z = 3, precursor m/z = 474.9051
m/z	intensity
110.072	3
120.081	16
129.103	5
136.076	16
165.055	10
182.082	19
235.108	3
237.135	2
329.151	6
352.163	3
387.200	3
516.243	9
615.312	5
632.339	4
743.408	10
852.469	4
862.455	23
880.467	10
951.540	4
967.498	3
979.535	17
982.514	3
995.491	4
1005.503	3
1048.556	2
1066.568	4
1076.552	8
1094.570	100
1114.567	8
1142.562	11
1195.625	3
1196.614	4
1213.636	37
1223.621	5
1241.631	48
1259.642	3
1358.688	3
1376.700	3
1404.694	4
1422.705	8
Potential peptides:
- RTEEVKHVDFY 0.99
PTMs: none | Molecular formula: C64H95N17O20 | Monoisotopic mass: 1421.6939 Da | Error: -0.3 ppm | Intensity explained: 83% | Cleavages seen: 8 of 10 | Protein match: Ectonucleoside triphosphate diphosphohydrolase 6 (ENTPD6, O75354) | Location: 370-380 | Measured neutral mass: 1421.693 Da | Stretches of unproven order: R1-E3
Explained peaks: 182.082 y1, 329.151 y2, 387.200 b3, 516.243 b4, 615.312 b5, 743.408 b6, 880.467 b7, 979.535 b8, 1094.570 b9, 1241.631 b10, 862.455 b7-H2O, 1076.552 b9-H2O, 1223.621 b10-H2O, 852.469 a7, 951.540 a8, 1066.568 a9, 1213.636 a10, 1422.705 precursor, 237.135 internal-HV, 352.163 internal-HVD, 110.072 imm(H), 120.081 imm(F), 136.076 imm(Y)

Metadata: Sampled organism(s): Homo sapiens. HLA class I complexes immunoprecipitated with W6/32 antibody, eluted with acetic acid, peptides separated on ProSwift RP-1S into two pooled fractions (even/odd), label-free, Orbitrap Fusion Lumos. The peptides under study were measured in the absence of a protease digestion step. Recorded on Orbitrap Fusion Lumos.